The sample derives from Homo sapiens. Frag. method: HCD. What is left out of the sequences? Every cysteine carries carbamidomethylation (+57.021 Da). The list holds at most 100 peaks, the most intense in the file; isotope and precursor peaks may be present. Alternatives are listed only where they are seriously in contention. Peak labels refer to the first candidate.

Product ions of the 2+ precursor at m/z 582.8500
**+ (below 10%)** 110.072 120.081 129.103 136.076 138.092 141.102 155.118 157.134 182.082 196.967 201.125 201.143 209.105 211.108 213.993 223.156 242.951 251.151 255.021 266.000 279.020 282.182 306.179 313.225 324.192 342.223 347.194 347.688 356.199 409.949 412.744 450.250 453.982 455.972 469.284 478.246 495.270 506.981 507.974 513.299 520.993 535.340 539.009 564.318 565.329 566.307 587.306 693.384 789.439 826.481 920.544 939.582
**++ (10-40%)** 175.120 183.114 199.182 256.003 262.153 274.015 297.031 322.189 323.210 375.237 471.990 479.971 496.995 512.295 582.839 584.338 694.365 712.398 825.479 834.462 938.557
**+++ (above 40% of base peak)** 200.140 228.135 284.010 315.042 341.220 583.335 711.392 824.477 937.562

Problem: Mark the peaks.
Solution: 175.120 (y1), 262.153 (y2), 375.237 (y3), 512.295 (y4), 711.392 (y6), 356.199 (y6++), 824.477 (y7), 412.744 (y7++), 937.562 (y8), 469.284 (y8++), 228.135 (b2), 341.220 (b3), 495.270 (y4-NH3), 566.307 (y5-NH3), 693.384 (y6-H2O), 694.365 (y6-NH3), 347.194 (y6-H2O++), 347.688 (y6-NH3++), 920.544 (y8-NH3), 211.108 (b2-NH3), 323.210 (b3-H2O), 324.192 (b3-NH3), 200.140 (a2), 313.225 (a3), 183.114 (int(LS-H2O)), 201.125 (int(LS)), 209.105 (int(AH)), 223.156 (int(HL-CO)), 251.151 (int(HL)), 322.189 (int(AHL)), 450.250 (int(LQAH)), 110.072 (imm. H), 201.143 (a2 M+1), 342.223 (b3 M+1), 513.299 (y4 M+1), 712.398 (y6 M+1), 825.479 (y7 M+1), 826.481 (y7 M+2)

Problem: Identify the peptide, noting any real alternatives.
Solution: NLLLQAHLSR [very strong]